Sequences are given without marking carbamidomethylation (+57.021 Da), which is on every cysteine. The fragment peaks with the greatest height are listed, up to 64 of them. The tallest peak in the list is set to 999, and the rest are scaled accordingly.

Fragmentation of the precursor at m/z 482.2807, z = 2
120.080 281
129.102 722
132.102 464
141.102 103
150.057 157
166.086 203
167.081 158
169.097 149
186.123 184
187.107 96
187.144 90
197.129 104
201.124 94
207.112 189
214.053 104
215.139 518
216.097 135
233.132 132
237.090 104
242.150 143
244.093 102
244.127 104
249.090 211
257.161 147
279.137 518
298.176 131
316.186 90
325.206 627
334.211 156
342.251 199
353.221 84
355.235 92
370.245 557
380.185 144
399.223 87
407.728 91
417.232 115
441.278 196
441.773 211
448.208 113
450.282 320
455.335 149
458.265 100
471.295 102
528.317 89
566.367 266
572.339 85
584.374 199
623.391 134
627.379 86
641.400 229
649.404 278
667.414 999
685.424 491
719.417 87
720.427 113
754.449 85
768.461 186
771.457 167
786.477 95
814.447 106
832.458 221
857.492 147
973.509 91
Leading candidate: KGAILTTM[Oxidation]L [almost certain, 99%]
Mods: oxidation on M8
Elemental formula: C42H78N10O13S
Monoisotopic mass: 962.5471 Da
Intensity explained: 51%
Backbone bonds with an ion: 6 of 8
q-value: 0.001
Observed mass: 962.547 Da
Order not shown by the fragments: K1-G2, L5-T6
Assigned peaks:
ion	m/z
y1+	132.102
y2+	279.137
y3+	380.185
b2+	186.123
b3+	257.161
b4+	370.245
b6+	584.374
b7+	685.424
b8+	832.458
y2-CH4SO+	215.139
y3-CH4SO+	316.186
y4-CH4SO+	417.232
y8-CH4SO+	771.457
b2-NH3+	169.097
b4-NH3+	353.221
b6-H2O+	566.367
b7-H2O+	667.414
b7-H2O++	334.211
b8-CH4SO+	768.461
b8-H2O+	814.447
b8-H2O++	407.728
a4+	342.251
precursor-CH4SO++	450.282
internal-GAI	242.150
internal-GAIL	355.235

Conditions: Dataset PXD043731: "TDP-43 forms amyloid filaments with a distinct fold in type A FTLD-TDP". Sample organism: Homo sapiens. Digested with chymotrypsin. The instrument in this experiment was Orbitrap Eclipse; ions were fragmented by HCD.